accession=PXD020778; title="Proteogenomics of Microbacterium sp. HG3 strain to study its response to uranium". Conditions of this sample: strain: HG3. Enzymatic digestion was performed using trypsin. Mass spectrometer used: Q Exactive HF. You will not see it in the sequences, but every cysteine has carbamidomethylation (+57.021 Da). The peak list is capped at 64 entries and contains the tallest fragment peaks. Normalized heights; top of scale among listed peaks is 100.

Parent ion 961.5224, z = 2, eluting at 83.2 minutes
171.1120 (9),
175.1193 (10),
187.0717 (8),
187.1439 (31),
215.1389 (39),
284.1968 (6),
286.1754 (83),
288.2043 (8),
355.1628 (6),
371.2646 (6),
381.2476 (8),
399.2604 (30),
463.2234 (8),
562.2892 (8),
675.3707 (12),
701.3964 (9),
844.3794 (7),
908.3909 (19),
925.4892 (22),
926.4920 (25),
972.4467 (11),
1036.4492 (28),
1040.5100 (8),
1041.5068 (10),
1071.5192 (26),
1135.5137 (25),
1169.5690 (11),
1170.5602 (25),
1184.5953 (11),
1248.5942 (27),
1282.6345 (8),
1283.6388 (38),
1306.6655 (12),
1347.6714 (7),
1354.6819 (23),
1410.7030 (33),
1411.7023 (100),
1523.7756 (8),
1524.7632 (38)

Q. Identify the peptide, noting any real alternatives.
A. TLALLGALEDSHGVQELR, probability 0.99

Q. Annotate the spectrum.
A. 175.1193 = y1, 187.1439 = a2, 215.1389 = b2, 284.1968 = int(LLG), 286.1754 = b3, 288.2043 = y2, 371.2646 = a4, 381.2476 = b4-H2O, 399.2604 = b4, 701.3964 = y6, 925.4892 = y8, 926.4920 = y8+i, 1040.5100 = y9, 1041.5068 = y9+i, 1169.5690 = y10, 1282.6345 = y11, 1410.7030 = y13, 1523.7756 = y14

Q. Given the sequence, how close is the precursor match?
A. Compared with the calculated m/z (961.5207), the error amounts to +1.7 ppm.